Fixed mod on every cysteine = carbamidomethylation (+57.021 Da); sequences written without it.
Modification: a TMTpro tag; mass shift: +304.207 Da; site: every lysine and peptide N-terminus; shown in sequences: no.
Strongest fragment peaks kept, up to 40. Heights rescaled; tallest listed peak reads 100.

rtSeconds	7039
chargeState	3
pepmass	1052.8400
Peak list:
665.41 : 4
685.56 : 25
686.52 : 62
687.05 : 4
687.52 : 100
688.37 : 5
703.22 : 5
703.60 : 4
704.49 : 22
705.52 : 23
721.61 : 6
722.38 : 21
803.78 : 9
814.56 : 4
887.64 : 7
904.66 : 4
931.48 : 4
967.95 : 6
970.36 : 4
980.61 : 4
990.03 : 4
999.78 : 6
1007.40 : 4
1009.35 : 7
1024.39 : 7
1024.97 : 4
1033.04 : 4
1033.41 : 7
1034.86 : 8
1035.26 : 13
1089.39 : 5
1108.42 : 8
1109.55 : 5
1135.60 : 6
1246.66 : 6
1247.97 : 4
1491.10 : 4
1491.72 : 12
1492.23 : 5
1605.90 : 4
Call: LSDDVDSVLDEIDDVLEENAEDFVR as its M+1 isotope - low, 45%; or LSDDVDSVLDEIDDVLEEN[Deamidated]AEDFVR - very low, 10%; or other - low, 45%
The 1 Da shift has two readings: isotope or deamidation.
Precursor neutral mass: 3155.498 Da (M+1 peak)
Interpreted peaks, assuming the first: 665.41 -> y_5 | 1108.42 -> y_9 | 1135.60 -> b_8 | 1605.90 -> b_12 | 803.78 -> b_12++ | 967.95 -> b_15++ +DDV | 1491.10 -> b_24++ | 931.48 -> b_6-H2O | 1109.55 -> y_9 isotope

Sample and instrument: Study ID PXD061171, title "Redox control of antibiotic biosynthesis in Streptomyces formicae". This sample is of Streptomyces formicae origin. Sample conditions: material: whole-cell biomass; medium: SFM agar; time: 5 days growth. The proteins had been digested by trypsin. Precursors were fragmented using CID; instrument: Orbitrap Eclipse. Fragments were measured at unit resolution, so match them within 0.5 m/z.